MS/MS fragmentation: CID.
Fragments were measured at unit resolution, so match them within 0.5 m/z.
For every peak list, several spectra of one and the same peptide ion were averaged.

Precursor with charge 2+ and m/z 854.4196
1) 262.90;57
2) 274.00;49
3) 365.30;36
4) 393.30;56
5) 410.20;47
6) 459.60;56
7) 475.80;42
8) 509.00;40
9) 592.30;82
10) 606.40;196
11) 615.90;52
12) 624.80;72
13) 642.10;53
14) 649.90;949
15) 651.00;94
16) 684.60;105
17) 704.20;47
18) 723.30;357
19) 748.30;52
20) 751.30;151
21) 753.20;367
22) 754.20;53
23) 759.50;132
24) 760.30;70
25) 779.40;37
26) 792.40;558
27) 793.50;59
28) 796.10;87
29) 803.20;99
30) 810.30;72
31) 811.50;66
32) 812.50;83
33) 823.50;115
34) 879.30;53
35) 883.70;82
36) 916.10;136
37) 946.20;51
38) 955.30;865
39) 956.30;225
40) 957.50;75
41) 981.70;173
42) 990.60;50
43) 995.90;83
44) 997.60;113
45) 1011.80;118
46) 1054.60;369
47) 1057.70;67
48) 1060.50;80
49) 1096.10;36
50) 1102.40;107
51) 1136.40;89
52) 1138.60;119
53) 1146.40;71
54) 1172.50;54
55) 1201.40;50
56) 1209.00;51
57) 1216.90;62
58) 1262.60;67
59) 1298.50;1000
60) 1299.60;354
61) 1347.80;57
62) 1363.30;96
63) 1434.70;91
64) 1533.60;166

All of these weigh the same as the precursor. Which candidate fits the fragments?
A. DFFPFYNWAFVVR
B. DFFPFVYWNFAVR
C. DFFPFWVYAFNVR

Answer: B, DFFPFVYWNFAVR. b and y ion matches: 10 for A, 18 for B and 12 for C.

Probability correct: 0.99
Marked peaks: y10 at 1298.50, y10++ at 649.90, y7 at 955.30, y6 at 792.40, y8 at 1054.60, b6 at 753.20, y11++ at 723.30, y10 iso1 at 1299.60, y7 iso1 at 956.30, y5 at 606.40, b12 at 1533.60, b7 at 916.10, b8 at 1102.40, b10 at 1363.30, b11 at 1434.70, y6 iso1 at 793.50, b2 at 262.90, b6 iso1 at 754.20, y9 at 1201.40, y2 at 274.00, b3 at 410.20